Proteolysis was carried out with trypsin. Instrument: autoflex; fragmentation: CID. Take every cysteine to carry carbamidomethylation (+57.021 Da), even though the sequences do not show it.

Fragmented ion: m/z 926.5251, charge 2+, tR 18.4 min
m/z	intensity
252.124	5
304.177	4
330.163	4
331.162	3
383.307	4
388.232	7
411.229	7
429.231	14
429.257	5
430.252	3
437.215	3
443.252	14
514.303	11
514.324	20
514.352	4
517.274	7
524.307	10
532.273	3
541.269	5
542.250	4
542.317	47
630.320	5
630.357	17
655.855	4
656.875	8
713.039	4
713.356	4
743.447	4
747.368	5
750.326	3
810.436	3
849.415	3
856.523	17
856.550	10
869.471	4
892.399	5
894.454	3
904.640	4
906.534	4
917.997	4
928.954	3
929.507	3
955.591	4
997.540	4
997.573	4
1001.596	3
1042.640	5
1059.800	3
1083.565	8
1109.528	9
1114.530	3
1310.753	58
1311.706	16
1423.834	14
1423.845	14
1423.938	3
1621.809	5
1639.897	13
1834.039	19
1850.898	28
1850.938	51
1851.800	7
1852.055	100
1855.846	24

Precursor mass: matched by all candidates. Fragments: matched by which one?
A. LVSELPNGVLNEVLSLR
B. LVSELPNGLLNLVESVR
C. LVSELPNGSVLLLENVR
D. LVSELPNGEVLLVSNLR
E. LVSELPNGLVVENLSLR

Answer: C
Matched ions (b and y): 7 for A, 7 for B, 13 for C, 7 for D and 7 for E.

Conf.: 0.99
Fragment annotation:
y3 388.232
b4-H2O 411.229
b4 429.231
a5 514.324
y4 517.274
b5-H2O 524.307
b5 542.317
y5 630.357
y6 743.447
b8 810.436
y7 856.523
y8 955.591
y9 1042.640
y12 1310.753
y13 1423.834
y15 1639.897
precursor 1852.055